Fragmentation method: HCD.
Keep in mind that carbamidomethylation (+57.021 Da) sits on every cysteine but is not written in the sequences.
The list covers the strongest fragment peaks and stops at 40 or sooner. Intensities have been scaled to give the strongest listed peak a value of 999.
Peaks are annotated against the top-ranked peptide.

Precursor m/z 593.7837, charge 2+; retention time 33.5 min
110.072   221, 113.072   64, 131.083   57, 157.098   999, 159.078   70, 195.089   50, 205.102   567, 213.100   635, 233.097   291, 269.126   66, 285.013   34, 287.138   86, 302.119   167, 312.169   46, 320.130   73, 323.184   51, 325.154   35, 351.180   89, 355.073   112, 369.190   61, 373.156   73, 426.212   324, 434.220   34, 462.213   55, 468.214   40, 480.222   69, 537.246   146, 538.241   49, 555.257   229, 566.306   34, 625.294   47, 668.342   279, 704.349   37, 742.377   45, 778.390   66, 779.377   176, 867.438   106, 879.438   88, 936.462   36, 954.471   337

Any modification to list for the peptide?
No, none to report.

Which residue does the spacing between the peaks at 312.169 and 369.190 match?
The difference is 57.021, which corresponds to glycine (G), residue mass 57.021.

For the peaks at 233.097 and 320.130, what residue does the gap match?
The step is 87.033; serine (S) has residue mass 87.032 and matches it.

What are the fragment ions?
[(213.100, "y2+ +HG"), (312.169, "y3+ +V"), (369.190, "y4+ +G"), (426.212, "y5+ +G"), (555.257, "y6+ +E"), (668.342, "y7+ +I"), (867.438, "y9+ +AQ"), (434.220, "y9++"), (954.471, "y10+ +S"), (233.097, "b2+ +TM"), (320.130, "b3+ +S"), (195.089, "y2-H2O+"), (351.180, "y4-H2O+"), (537.246, "y6-H2O+"), (269.126, "y6-H2O++"), (778.390, "y8-H2O+"), (779.377, "y8-NH3+"), (936.462, "y10-H2O+"), (302.119, "b3-H2O+"), (373.156, "b4-H2O+"), (205.102, "a2+"), (131.083, "int. SA-CO"), (157.098, "int. GV"), (159.078, "int. SA"), (287.138, "int. SAQ"), (110.072, "immonium H")]

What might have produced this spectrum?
{"TMSAQIEGGVHG": "confident, 99%"}

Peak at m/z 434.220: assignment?
The peak at m/z 434.220 is assigned to y9++, which represents the last 9 residues (AQIEGGVHG), charge 2+.

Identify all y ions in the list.
y2, y3, y4, y5, y6, y7, y9 and y10.

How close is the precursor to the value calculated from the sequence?
The calculated m/z comes out at 593.7797, for an error of +6.8 ppm.

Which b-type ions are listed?
b2 and b3.